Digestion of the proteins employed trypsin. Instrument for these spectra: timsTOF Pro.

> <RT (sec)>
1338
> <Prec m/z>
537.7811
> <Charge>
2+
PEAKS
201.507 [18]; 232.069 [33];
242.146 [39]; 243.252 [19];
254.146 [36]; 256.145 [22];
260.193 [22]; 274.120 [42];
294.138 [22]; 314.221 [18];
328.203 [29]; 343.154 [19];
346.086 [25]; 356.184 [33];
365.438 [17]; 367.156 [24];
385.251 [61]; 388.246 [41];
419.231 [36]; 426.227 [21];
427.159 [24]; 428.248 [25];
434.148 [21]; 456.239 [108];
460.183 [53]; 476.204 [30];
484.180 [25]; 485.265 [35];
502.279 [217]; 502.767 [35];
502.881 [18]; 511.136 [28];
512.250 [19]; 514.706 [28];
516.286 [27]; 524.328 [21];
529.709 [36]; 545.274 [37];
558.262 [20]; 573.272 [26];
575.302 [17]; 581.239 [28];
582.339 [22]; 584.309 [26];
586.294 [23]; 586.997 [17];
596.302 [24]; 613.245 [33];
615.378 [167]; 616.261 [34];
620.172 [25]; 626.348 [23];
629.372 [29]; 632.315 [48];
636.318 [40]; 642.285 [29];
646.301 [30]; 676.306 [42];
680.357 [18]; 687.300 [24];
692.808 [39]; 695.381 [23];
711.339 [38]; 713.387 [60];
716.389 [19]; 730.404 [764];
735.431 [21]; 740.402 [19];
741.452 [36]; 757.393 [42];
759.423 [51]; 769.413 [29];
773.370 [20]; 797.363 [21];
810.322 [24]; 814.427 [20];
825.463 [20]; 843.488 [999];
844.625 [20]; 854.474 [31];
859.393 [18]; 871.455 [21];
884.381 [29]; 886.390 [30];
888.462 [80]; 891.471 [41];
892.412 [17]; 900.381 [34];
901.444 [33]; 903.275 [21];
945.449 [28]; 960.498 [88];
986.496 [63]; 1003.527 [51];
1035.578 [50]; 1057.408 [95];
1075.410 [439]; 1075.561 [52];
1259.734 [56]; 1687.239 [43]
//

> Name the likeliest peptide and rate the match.
AC[Carbamidomethyl]LDINLQK - 0.99

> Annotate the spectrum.
internal-LDIN 456.239
b4 460.183
y4-NH3 485.265
a5 545.274
b5 573.272
y5 615.378
y6 730.404
y7 843.488
y8-NH3 986.496
y8 1003.527

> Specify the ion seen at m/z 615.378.
The peak at m/z 615.378 is y5: the last 5 residues (INLQK), charge 1+.

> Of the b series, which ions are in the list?
b4 and b5.